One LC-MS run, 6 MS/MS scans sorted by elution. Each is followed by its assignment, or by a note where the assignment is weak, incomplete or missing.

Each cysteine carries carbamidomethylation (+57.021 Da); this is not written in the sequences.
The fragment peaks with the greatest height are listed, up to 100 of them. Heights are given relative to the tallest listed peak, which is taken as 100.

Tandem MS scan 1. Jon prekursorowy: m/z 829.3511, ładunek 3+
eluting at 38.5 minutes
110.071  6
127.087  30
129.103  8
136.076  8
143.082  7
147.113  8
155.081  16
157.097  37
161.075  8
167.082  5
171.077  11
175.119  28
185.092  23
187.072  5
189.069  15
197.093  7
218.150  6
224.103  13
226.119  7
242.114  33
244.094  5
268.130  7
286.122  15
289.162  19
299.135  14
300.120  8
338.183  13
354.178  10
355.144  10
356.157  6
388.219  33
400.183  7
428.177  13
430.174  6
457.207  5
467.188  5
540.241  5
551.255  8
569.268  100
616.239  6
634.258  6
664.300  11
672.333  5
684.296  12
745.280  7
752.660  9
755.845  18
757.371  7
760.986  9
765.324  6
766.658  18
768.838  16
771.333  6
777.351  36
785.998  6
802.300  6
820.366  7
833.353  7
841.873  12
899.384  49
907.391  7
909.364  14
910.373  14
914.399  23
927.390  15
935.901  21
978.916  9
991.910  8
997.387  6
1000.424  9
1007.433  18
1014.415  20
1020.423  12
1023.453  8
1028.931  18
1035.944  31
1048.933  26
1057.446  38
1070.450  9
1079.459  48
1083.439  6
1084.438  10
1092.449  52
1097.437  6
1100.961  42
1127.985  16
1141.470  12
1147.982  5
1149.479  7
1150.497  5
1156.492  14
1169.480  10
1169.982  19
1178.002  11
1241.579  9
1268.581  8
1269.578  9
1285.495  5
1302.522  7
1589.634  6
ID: MGPSGGEGMEPERR[Deamidated]DSQDGSSYR (confidence 70%); or MGPSGGEGMEPER[Deamidated]RDSQDGSSYR (confidence 25%)
Identified fragments (first sequence): 175.119 y1, 338.183 y2, 569.268 y5, 684.296 y6, 899.384 y8, 1014.415 y9, 664.300 y11²⁺, 777.351 y13²⁺, 841.873 y14²⁺, 907.391 y15²⁺, 935.901 y16²⁺, 1000.424 y17²⁺, 1028.931 y18²⁺, 1057.446 y19²⁺, 1100.961 y20²⁺, 1149.479 y21²⁺, 766.658 y21³⁺, 1178.002 y22²⁺, 189.069 b2, 286.122 b3, 430.174 b5, 616.239 b7, 551.255 y5-H2O, 997.387 y9-NH3, 768.838 y13-NH3²⁺, 833.353 y14-NH3²⁺, 927.390 y16-NH3²⁺, 991.910 y17-NH3²⁺, 1020.423 y18-NH3²⁺, 1048.933 y19-NH3²⁺, 1092.449 y20-NH3²⁺, 1169.480 y22-NH3²⁺, 355.144 b4-H2O, 161.075 a2, 127.087 int GP-CO, 155.081 int GP, 157.097 int PS-CO, 167.082 int PS-H2O, 185.092 int PS, 187.072 int GE, 224.103 int GPS-H2O, 242.114 int GPS, 244.094 int QD, 299.135 int GPSG, 428.177 int PSGGE, 136.076 Imm-Y, 1169.982 y22-NH3²⁺ isotope

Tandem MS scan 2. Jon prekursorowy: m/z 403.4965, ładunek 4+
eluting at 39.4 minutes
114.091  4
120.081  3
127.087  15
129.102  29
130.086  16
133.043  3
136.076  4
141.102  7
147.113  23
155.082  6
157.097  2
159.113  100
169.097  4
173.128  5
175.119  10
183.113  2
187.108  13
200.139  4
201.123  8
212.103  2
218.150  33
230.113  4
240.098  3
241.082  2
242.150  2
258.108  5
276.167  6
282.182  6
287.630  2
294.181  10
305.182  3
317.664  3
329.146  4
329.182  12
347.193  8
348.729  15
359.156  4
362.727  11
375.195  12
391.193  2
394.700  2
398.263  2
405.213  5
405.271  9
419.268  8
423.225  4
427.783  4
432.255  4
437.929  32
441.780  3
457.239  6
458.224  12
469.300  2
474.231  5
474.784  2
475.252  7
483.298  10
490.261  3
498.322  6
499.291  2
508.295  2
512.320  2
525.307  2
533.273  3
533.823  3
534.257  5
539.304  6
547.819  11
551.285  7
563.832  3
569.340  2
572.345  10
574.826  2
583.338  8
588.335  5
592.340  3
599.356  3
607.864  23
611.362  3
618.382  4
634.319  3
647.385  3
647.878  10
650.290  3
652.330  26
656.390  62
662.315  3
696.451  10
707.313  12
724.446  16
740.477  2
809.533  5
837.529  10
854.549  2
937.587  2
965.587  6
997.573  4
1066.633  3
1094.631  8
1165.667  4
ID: ISVPAKRTGILQEAK (confidence 99%)
Identified fragments: 147.113 y1, 218.150 y2, 347.193 y3, 475.252 y4, 588.335 y5, 508.295 y9²⁺, 572.345 y10²⁺, 607.864 y11²⁺, 656.390 y12²⁺, 437.929 y12³⁺, 201.123 b2, 512.320 b10²⁺, 129.102 y1-H2O, 130.086 y1-NH3, 200.139 y2-H2O, 329.182 y3-H2O, 457.239 y4-H2O, 458.224 y4-NH3, 997.573 y9-H2O, 499.291 y9-H2O²⁺, 563.832 y10-NH3²⁺, 599.356 y11-NH3²⁺, 647.385 y12-H2O²⁺, 647.878 y12-NH3²⁺, 183.113 b2-H2O, 282.182 b3-H2O, 173.128 a2, 329.146 int QEA, 611.362 int PAKRTG

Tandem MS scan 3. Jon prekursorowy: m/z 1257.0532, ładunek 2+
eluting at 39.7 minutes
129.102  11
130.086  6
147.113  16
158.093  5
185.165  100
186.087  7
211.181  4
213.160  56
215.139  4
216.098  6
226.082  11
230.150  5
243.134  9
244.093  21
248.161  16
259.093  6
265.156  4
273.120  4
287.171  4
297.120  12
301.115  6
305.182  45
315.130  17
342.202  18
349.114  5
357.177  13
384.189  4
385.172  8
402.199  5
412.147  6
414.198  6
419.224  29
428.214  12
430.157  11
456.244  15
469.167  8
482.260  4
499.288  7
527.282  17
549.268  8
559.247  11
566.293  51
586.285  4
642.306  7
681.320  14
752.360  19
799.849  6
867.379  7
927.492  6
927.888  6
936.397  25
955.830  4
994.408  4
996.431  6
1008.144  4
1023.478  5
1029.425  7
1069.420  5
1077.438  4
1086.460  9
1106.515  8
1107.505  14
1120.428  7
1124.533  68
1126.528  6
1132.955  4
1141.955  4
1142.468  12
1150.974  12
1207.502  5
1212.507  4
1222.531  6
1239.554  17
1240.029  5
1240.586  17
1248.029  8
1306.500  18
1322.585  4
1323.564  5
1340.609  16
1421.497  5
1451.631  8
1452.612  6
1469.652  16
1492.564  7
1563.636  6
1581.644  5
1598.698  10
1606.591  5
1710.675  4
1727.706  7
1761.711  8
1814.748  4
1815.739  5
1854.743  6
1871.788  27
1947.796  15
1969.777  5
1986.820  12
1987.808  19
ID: VIENADGSEEETDTRDADFNGTK (confidence 99%)
Identified fragments: 147.113 y1, 248.161 y2, 305.182 y3, 419.224 y4, 566.293 y5, 681.320 y6, 752.360 y7, 867.379 y8, 1023.478 y9, 1124.533 y10, 1239.554 y11, 1340.609 y12, 1469.652 y13, 1598.698 y14, 799.849 y14²⁺, 1871.788 y17, 936.397 y17²⁺, 1986.820 y18, 1029.425 y19²⁺, 1086.460 y20²⁺, 1150.974 y21²⁺, 213.160 b2, 342.202 b3, 456.244 b4, 527.282 b5, 642.306 b6, 1947.796 b18, 129.102 y1-H2O, 130.086 y1-NH3, 230.150 y2-H2O, 287.171 y3-H2O, 402.199 y4-NH3, 549.268 y5-NH3, 1106.515 y10-H2O, 1107.505 y10-NH3, 1222.531 y11-NH3, 1322.585 y12-H2O, 1451.631 y13-H2O, 1452.612 y13-NH3, 927.888 y17-NH3²⁺, 1969.777 y18-NH3, 1077.438 y20-H2O²⁺, 1142.468 y21-NH3²⁺, 1815.739 b17-NH3, 185.165 a2, 499.288 a5, 158.093 int NA-CO, 186.087 int NA, 215.139 int IE-CO, 216.098 int EN-CO, 226.082 int EN-H2O, 243.134 int IE, 244.093 int EN, 259.093 int EE, 273.120 int NGT, 297.120 int ENA-H2O, 301.115 int NAD, 315.130 int ENA, 357.177 int IEN, 428.214 int IENA, 430.157 int ENAD, 1987.808 y18 isotope

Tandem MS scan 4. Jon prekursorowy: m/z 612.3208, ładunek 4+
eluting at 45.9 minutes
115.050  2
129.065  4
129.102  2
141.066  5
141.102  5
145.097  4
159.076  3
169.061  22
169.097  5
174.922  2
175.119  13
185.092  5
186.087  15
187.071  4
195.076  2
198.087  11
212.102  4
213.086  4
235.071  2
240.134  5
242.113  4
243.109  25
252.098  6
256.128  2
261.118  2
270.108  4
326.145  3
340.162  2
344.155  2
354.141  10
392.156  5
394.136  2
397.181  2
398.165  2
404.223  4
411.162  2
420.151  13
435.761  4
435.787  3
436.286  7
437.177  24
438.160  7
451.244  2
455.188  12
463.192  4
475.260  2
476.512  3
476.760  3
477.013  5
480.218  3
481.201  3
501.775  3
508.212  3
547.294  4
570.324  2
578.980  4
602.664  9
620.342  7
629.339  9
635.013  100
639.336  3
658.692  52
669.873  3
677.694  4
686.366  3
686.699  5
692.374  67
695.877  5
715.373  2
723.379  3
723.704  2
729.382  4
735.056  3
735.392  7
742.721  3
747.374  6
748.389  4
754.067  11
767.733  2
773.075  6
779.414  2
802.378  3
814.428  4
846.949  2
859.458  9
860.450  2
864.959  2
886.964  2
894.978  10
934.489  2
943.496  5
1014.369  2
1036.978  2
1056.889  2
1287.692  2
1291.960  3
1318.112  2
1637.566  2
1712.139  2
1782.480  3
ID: EGGQTAPASTRLFQVRANSAGATR (confidence 99%)
Identified fragments: 175.119 y1, 404.223 y4, 475.260 y5, 747.374 y8, 501.775 y10²⁺, 639.336 y12²⁺, 695.877 y13²⁺, 578.980 y16³⁺, 602.664 y17³⁺, 635.013 y18³⁺, 658.692 y19³⁺, 692.374 y20³⁺, 735.056 y21³⁺, 754.067 y22³⁺, 773.075 y23³⁺, 187.071 b2, 859.458 y16-NH3²⁺, 894.978 y17-NH3²⁺, 943.496 y18-NH3²⁺, 169.061 b2-H2O, 354.141 b4-H2O, 455.188 b5-H2O, 159.076 a2, 115.050 int GG, 129.065 int AG, 141.102 int AP-CO, 169.097 int AP, 186.087 int GQ, 240.134 int APA, 243.109 int GGQ, 256.128 int PAS, 344.155 int GGQT, 735.392 y21³⁺ isotope

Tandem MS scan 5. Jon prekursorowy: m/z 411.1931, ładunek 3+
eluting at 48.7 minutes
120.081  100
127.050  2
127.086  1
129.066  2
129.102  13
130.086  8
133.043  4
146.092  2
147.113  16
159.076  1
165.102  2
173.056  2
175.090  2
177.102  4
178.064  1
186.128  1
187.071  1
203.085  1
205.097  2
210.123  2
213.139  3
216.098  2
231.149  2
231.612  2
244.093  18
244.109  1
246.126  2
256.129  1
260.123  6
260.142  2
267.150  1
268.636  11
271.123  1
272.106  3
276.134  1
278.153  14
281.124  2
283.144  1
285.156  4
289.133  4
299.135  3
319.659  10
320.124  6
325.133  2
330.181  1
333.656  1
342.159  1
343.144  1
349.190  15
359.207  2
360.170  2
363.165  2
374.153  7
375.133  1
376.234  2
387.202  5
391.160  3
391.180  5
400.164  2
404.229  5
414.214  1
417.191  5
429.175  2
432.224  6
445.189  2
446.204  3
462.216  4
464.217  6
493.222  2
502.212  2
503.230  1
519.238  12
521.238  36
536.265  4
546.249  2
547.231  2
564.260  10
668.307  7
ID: CKAGFFGDAMK (confidence 99%)
Identified fragments: 147.113 y1, 278.153 y2, 349.190 y3, 464.217 y4, 521.238 y5, 668.307 y6, 536.265 y10²⁺, 289.133 b2, 360.170 b3, 417.191 b4, 564.260 b5, 129.102 y1-H2O, 130.086 y1-NH3, 260.142 y2-H2O, 446.204 y4-H2O, 503.230 y5-H2O, 271.123 b2-H2O, 272.106 b2-NH3, 342.159 b3-H2O, 343.144 b3-NH3, 400.164 b4-NH3, 546.249 b5-H2O, 547.231 b5-NH3, 133.043 a1, 129.066 int AG, 159.076 int DA-CO, 173.056 int GD, 175.090 int AM-CO, 177.102 int GF-CO, 187.071 int DA, 203.085 int AM, 205.097 int GF, 244.093 int GDA, 276.134 int AGF, 320.124 int FGD, 375.133 int GDAM, 391.160 int FGDA, 404.229 int KAGF, 120.081 Imm-F

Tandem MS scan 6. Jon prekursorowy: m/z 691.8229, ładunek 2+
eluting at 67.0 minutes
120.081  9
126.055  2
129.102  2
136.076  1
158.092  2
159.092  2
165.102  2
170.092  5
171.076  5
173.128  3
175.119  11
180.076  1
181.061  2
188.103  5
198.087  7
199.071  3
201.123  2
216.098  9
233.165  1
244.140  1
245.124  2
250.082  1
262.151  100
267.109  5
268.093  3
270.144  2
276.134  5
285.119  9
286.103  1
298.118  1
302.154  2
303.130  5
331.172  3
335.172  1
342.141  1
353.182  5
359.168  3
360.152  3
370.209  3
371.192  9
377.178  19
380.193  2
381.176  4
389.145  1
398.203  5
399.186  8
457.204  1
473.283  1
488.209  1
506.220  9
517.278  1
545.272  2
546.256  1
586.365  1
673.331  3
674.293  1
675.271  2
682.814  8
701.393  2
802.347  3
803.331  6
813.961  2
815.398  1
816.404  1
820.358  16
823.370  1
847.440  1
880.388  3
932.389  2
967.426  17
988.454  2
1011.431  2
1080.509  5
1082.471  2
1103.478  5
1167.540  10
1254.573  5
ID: QSSLFQWEN[Deamidated]SR (confidence 99%)
Identified fragments: 175.119 y1, 262.151 y2, 377.178 y3, 506.220 y4, 820.358 y6, 967.426 y7, 1080.509 y8, 1167.540 y9, 1254.573 y10, 216.098 b2, 303.130 b3, 158.092 y1-NH3, 244.140 y2-H2O, 245.124 y2-NH3, 359.168 y3-H2O, 360.152 y3-NH3, 488.209 y4-H2O, 674.293 y5-H2O, 675.271 y5-NH3, 802.347 y6-H2O, 803.331 y6-NH3, 198.087 b2-H2O, 199.071 b2-NH3, 285.119 b3-H2O, 286.103 b3-NH3, 398.203 b4-H2O, 399.186 b4-NH3, 545.272 b5-H2O, 546.256 b5-NH3, 673.331 b6-H2O, 988.454 b8-H2O, 1103.478 b9-H2O, 188.103 a2, 682.814 parent-H2O²⁺, 173.128 int SL-CO, 201.123 int SL, 276.134 int FQ, 120.081 Imm-F, 159.092 Imm-W

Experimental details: This sample is of Homo sapiens origin. Experimental condition: clinical group: histologically normal; time: adult; material: gallbladder; extract: basic reversed-phase peptide fractionation; method: basic reversed-phase fractionation, LTQ Orbitrap Elite; fraction: 13. The digesting enzyme was trypsin. Dissociation method: HCD.